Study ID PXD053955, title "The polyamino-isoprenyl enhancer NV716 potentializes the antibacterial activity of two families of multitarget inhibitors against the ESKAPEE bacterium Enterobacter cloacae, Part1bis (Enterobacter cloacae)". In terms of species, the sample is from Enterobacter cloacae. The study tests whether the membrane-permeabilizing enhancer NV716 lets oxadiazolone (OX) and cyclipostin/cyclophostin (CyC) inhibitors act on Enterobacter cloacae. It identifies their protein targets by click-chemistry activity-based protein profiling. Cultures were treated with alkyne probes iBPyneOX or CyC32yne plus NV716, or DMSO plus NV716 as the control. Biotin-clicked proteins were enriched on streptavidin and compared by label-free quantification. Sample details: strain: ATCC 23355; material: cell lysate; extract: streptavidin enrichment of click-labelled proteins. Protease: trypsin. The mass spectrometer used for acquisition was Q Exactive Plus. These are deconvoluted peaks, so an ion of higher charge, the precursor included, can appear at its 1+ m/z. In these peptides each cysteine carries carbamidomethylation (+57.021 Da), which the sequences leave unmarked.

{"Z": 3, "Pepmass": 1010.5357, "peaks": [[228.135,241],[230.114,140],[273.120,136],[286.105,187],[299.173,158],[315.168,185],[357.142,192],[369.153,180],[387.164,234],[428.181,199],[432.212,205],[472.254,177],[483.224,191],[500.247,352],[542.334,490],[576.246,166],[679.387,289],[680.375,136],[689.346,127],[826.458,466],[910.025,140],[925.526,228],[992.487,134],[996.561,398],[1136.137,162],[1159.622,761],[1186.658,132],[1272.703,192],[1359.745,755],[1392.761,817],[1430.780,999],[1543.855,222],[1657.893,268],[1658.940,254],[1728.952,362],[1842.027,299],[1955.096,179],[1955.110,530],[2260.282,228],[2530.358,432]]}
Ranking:
1) ANSNICTSQVLLANIASLYAVFHGPAGLK: 99%
Error: +1.6 ppm; Explained intensity: 73%; Protein's organism: Enterobacter cloacae
Peak identities: 228.135: internal NI | 273.120: b3 | 299.173: internal LAN | 315.168: internal SNI | 369.153: b4-H2O | 387.164: b4 | 472.254: a5 | 483.224: b5-NH3 | 500.247: b5 | 542.334: y6 | 679.387: y7 | 680.375: y13²⁺ | 826.458: y8 | 925.526: y9 | 996.561: y10 | 1159.622: y11 | 1272.703: y12 | 1359.745: y13 | 1430.780: y14 | 1543.855: y15 | 1657.893: y16 | 1728.952: y17 | 1842.027: y18 | 1955.110: y19 | 2530.358: y24